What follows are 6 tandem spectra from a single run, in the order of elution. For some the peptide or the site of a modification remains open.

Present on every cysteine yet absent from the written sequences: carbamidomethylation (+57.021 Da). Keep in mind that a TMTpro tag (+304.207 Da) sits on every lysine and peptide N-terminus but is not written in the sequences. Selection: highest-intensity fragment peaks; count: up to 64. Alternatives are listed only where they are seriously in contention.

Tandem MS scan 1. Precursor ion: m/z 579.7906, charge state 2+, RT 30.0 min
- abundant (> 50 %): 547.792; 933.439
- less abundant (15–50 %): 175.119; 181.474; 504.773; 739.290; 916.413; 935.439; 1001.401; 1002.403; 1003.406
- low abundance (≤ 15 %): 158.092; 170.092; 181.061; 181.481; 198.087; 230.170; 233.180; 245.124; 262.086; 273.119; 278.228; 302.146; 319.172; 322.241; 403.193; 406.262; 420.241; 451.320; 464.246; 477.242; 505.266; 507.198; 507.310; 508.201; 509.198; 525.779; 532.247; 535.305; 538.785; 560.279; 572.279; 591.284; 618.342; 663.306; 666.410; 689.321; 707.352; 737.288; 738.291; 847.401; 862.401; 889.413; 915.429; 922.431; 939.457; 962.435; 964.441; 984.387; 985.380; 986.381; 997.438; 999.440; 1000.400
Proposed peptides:
1) TEM(ox)GTGSR [likely, 65%]
2) another sequence or form [unlikely, 35%]
Neutral mass: 1157.567 Da
Assignments: 175.119 is y1 | 319.172 is y3 | 477.242 is y5 | 406.262 is b1 | 535.305 is b2 | 158.092 is y1-NH3 | 245.124 is y2-NH3 | 302.146 is y3-NH3 | 403.193 is y4-NH3 | 560.279 is y6-CH4SO | 689.321 is y7-CH4SO | 618.342 is b3-CH4SO | 507.310 is a2 | 547.792 is precursor-CH4SO++

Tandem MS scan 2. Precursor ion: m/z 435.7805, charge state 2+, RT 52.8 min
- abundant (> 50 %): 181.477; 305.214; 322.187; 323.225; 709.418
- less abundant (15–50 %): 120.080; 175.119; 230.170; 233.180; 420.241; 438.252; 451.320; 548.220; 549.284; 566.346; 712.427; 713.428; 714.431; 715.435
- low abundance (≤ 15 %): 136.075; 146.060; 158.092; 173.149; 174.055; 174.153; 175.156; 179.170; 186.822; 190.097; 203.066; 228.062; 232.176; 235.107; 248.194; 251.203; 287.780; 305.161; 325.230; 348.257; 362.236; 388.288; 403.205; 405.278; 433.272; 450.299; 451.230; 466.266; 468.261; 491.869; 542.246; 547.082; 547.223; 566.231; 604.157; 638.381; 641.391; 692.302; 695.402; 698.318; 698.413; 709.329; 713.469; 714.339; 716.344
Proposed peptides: unassigned
Neutral mass: 869.546 Da

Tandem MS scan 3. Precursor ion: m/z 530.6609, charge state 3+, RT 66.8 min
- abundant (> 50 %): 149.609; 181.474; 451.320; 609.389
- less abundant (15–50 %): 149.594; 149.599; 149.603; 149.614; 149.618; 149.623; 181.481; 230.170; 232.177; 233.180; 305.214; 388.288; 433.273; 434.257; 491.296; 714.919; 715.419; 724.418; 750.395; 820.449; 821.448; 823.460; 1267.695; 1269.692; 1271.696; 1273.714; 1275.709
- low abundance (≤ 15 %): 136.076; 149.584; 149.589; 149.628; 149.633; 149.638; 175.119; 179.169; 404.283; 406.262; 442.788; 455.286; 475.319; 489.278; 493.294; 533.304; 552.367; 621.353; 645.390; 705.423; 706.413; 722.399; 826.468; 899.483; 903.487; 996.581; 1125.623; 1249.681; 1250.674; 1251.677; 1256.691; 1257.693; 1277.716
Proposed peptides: unassigned
Neutral mass: 1588.961 Da

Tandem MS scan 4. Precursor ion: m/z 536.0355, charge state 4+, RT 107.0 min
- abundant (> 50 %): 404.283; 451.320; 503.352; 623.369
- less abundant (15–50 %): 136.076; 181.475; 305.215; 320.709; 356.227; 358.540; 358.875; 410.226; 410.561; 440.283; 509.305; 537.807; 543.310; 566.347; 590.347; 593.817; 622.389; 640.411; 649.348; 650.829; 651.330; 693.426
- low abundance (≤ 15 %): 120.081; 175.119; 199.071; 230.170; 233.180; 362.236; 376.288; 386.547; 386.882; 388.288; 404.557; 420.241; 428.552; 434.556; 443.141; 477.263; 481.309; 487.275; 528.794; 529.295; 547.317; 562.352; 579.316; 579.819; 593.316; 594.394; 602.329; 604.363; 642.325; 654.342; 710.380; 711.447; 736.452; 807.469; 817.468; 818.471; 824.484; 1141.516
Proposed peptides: no peptide assigned
Neutral mass: 2140.113 Da

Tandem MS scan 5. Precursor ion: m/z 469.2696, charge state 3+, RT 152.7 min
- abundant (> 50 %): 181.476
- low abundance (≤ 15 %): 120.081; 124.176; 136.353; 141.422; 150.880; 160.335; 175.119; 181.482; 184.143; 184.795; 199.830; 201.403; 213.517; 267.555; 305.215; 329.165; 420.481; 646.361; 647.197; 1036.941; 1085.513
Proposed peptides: unidentified
Neutral mass: 1404.787 Da

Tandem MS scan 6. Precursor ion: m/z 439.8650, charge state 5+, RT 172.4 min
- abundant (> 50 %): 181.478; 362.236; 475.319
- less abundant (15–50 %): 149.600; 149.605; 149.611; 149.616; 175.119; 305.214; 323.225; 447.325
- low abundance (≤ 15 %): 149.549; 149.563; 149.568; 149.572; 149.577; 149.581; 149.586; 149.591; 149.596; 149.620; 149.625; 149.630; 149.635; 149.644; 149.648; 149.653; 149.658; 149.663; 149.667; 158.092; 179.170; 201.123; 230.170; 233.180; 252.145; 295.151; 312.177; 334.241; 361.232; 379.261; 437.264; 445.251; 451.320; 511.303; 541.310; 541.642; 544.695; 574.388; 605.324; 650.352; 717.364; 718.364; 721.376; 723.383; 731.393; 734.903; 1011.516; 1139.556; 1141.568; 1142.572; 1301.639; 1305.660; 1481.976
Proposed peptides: unassigned
Neutral mass: 2194.289 Da

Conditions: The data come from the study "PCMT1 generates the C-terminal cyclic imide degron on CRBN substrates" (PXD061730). Species in the dataset: Homo sapiens and Mus musculus. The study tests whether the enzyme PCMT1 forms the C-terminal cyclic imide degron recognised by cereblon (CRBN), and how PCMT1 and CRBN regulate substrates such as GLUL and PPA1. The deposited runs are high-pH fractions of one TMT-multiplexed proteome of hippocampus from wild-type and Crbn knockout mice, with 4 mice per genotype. Sample conditions: run type: fraction series; material: hippocampus; tmt channels: wild type and Crbn knockout mice (4 each); fraction: 4. The digest was prepared with trypsin. Fragmentation was carried out by HCD, with Orbitrap Eclipse as the instrument.